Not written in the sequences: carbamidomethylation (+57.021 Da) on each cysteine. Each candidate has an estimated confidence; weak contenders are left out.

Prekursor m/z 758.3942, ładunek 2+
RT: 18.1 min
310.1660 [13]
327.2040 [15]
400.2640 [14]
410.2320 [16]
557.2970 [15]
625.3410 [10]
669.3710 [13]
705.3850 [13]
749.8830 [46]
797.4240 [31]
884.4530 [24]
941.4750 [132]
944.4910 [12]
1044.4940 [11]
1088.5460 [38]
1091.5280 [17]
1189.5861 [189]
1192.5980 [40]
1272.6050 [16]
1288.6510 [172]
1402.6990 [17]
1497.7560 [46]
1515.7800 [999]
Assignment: NLVTFGSQHNGITK (confidence 99%)
Modifications: none | Molecular formula: C66H106N20O21 | Error: -6.8 ppm | Cleavages seen: 7 of 13 | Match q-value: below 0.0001 | Precursor neutral mass: 1514.774 Da | Order taken from the database: N1-L2, H9-K14
Annotation: 327.2040 b(3), 410.2320 b(4)-H2O, 669.3710 y(6), 749.8830 p-NH3^2+, 797.4240 y(7), 884.4530 y(8), 941.4750 y(9), 1088.5460 y(10), 1189.5861 y(11), 1288.6510 y(12), 1515.7800 p

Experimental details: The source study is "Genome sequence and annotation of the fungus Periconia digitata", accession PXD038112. This sample is of Periconia digitata origin. Recorded for this sample: strain: Y3 (CNCM I-4278); material: mycelium. The proteins had been digested by trypsin. Analysis was carried out on timsTOF Pro.